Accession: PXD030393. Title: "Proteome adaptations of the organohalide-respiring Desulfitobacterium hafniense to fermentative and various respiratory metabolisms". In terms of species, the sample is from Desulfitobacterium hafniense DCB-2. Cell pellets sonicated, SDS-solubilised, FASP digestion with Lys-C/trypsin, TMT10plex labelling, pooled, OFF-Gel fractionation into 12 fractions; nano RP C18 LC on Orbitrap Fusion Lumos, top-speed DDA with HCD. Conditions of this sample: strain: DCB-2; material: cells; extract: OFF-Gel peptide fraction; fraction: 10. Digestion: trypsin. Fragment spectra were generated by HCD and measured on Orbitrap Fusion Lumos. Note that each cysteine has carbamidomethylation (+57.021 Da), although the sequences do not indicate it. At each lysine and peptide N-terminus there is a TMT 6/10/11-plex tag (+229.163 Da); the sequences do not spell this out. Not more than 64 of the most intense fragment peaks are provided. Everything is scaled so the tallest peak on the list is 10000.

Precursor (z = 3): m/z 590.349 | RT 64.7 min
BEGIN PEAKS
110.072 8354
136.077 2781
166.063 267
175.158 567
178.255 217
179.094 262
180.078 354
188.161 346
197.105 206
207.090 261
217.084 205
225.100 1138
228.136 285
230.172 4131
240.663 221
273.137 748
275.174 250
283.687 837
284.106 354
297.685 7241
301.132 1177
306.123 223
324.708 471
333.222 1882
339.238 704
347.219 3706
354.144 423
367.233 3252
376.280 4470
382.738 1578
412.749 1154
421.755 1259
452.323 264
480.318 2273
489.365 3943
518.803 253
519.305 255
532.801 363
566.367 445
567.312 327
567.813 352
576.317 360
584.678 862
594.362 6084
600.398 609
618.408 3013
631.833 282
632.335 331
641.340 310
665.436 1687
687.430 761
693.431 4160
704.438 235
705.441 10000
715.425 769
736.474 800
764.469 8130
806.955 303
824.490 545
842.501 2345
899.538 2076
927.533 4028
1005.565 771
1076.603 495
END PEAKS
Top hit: HLNVAYHSEIK
ID confidence: 0.99
Formula: C75[13C]8H131N19[15N]2O21
Calculated monoisotopic mass: 1768.0037 Da
Bond coverage: 10 of 10
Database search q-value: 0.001
Observed mass: 1768.025 Da
Interpreted peaks:
imm. H: 110.072
imm. Y: 136.077
int. HS-28: 197.105
int. HS-18: 207.090
int. SE: 217.084
int. HS: 225.100
int. LN: 228.136
cleaved tag: 230.172
b2^2: 240.663
int. YH-28: 273.137
b3^2: 297.685
int. YH: 301.132
a1: 339.238
b4^2: 347.219
int. HSE: 354.144
b1: 367.233
y1: 376.280
b5^2: 382.738
y5-18^2: 412.749
y5^2: 421.755
a2: 452.323
b2: 480.318
y2: 489.365
b7^2: 532.801
a3: 566.367
b8-18^2: 567.312
b8-18^2+i: 567.813
b8^2: 576.317
prec-17^3: 584.678
b3: 594.362
y3-18: 600.398
y3: 618.408
b9-18^2: 631.833
b9-18^2+i: 632.335
a4: 665.436
y4-18: 687.430
b4: 693.431
y4: 705.441
a5: 736.474
b5: 764.469
y5-18: 824.490
y5: 842.501
a6: 899.538
b6: 927.533
y6: 1005.565
y7: 1076.603